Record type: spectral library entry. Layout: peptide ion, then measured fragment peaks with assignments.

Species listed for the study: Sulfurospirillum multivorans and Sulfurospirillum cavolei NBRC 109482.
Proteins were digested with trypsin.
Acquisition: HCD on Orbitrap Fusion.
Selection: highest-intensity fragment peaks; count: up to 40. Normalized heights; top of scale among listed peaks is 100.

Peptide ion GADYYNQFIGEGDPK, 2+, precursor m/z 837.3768
129.066/11 [b2]
129.102/9 [y1-H2O]
136.076/50 [Y immonium]
147.113/7 [y1]
173.452/5
226.155/11 [y2-H2O]
243.109/8 [int(NQ)]
244.093/43 [b3]
244.166/100 [y2]
251.103/15 [int(DY-CO)]
261.123/6
279.098/6 [int(DY)]
299.139/10 [int(YY-CO)]
327.134/5 [int(YY)]
359.120/6 [int(GEGD)]
362.135/12
379.161/22 [a4]
390.177/10 [int(NQF)]
407.156/13 [b4]
416.214/14 [y4]
472.204/8
503.262/6 [int(NQFI)]
542.225/8 [a5]
545.257/5 [y5]
570.220/6 [b5]
602.279/50 [y6]
619.273/10
667.236/6 [b6-NH3]
706.330/5
715.363/25 [y7]
795.295/8 [b7-NH3]
861.376/8
862.431/27 [y8]
973.465/6 [y9-NH3]
990.490/10 [y9]
997.439/6
1096.507/6
1104.533/27 [y10]
1144.528/5
1267.598/14 [y11]
Assignment confidence: 99%